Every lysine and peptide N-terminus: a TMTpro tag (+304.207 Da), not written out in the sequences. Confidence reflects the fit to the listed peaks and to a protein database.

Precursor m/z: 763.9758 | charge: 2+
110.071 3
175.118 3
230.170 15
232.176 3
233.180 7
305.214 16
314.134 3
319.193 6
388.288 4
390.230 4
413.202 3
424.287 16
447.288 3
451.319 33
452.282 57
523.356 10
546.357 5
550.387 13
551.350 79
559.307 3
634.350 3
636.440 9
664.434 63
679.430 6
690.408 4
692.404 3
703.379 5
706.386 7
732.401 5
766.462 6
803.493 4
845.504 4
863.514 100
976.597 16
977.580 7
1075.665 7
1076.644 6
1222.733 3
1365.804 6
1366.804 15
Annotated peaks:
ion	m/z
y1	451.32
y2	550.39
y3	679.43
y4	766.46
y5	863.51
y6	976.60
y7	1075.67
b1	452.28
b2	551.35
b3	664.43
y5-H2O	845.50
a1	424.29
a2	523.36
a3	636.44
internal PSE	314.13
internal PSEV	413.20
whole tag	305.21
Candidate peptides:
1. FVIPSEVK [99%]
Mods: only the fixed ones
Elemental formula: C60[13C]14H121N11[15N]4O18
Error: +0.4 ppm
Matched intensity: 78%
Backbone bonds with an ion: 7 of 7
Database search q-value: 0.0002
Protein: Bridge-like lipid transfer protein family member 3B (Bltp3b, A2RSJ4)
Protein positions: 582-589
Residues the ladder does not order: none

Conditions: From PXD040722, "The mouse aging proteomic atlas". Taxonomy: Mus musculus. Sample details: strain: C57BL/6J; genotype: wild type; mixed in run: ages 6, 15, 24 and 30 months. Enzyme: trypsin. Instrument for these spectra: Orbitrap Fusion Lumos.